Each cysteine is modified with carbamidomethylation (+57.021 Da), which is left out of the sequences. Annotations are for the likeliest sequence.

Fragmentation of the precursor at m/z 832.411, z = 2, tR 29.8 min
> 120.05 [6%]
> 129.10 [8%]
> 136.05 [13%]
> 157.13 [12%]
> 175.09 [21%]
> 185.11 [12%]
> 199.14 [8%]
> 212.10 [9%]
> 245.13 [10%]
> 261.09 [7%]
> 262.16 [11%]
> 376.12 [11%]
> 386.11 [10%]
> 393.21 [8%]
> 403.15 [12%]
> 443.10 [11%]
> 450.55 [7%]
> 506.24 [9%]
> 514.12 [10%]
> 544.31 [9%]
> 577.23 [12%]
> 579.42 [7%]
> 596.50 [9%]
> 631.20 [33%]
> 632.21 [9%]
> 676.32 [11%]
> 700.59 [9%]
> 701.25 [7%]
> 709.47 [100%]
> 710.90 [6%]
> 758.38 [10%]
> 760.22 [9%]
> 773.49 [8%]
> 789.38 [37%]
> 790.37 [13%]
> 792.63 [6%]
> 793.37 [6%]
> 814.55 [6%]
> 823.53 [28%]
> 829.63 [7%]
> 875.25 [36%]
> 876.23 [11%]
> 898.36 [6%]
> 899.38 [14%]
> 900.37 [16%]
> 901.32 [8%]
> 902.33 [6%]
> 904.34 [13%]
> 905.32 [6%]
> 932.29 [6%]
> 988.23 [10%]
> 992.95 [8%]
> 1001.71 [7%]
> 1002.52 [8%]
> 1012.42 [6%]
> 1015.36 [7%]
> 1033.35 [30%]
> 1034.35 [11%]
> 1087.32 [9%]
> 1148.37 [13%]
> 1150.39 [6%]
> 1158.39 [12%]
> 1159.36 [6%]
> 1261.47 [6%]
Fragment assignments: y1 +R = 175.09 | y2 +S = 262.16 | y3 +M = 393.21 | y4 +L = 506.24 | y5 +A = 577.23 | y6 +V = 676.32 | y7 +I = 789.38 | y8 +D = 904.34 | y9 +E = 1033.35 | y10 +D = 1148.37 | y11 +L = 1261.47 | y12++ +R = 709.47 | b3 +MDR = 403.15 | b5 +LD = 631.20 | b6 +E = 760.22 | b7 +D = 875.25 | b8 +I = 988.23 | b9 +V = 1087.32 | b9++ = 544.31 | b10 +A = 1158.39 | y1-H2O = 157.13 | y2-NH3 = 245.13 | y3-NH3 = 376.12 | y9-H2O = 1015.36 | b3-NH3 = 386.11 | parent-H2O++ = 823.53 | b5 iso1 = 632.21 | y7 iso1 = 790.37 | b7 iso1 = 876.23 | y8 iso1 = 905.32 | y9 iso1 = 1034.35 | b10 iso1 = 1159.36
Proposed peptides: {"MDRLDEDIVALMSR": "99%"}
Modified residues: none
Matched intensity: 67%
Bond coverage: 12 of 13
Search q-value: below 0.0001
Residues whose order the peaks leave open: M1-D2

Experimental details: The study's record names Drosophila melanogaster and Homo sapiens. The study identifies INTS13 germline variants in families with an oral-facial-digital ciliopathy and tests how they affect Integrator complex assembly. These runs are affinity pull-downs from nuclear extracts of S2 cells expressing tagged wild-type INTS13, the two patient-derived INTS13 variants, or INTS15, compared with control pull-downs, to identify co-purifying Integrator subunits. The sample: strain: S2. The peptides result from digestion with trypsin. The data come from Orbitrap Fusion. Low-resolution MS/MS; allow 0.5 m/z on fragment masses.